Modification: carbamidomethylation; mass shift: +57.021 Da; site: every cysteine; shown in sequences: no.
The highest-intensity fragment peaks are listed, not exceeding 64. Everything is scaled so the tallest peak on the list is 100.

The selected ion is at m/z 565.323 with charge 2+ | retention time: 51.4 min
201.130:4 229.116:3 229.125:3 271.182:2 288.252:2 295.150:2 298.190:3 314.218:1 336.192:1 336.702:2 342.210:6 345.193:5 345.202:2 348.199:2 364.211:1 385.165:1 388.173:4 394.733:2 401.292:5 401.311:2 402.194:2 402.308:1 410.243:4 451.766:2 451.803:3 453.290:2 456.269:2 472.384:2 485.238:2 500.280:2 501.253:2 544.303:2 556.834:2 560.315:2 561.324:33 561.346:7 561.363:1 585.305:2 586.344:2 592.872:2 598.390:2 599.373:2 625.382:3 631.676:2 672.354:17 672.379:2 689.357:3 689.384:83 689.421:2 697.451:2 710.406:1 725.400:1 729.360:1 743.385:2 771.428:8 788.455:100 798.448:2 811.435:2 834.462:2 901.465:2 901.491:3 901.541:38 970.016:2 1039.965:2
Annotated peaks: {"y3": 401.29, "y4": 561.32, "y5": 689.38, "y5²⁺": 345.19, "y6": 788.46, "y6²⁺": 394.73, "y7": 901.54, "b2": 229.12, "b3": 342.21, "b6": 729.36, "y2-NH3": 271.18, "y4-NH3": 544.30, "y5-NH3": 672.35, "y6-NH3": 771.43, "IVQC internal": 501.25}
Possible peptides:
  DLIVQCLLR [0.99]
Chemical formula: C49H88N14O14S; Calculated mass: 1128.6325 Da; Backbone bonds with an ion: 5 of 8; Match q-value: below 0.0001; Order not shown by the fragments: D1-L2, L7-R9

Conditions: Sample: Arabidopsis thaliana. Conditions of this sample: material: seedlings; time: 10 days; extract: anti-GFP immunoprecipitation. Digestion of the proteins employed trypsin. Acquired on timsTOF Pro with CID.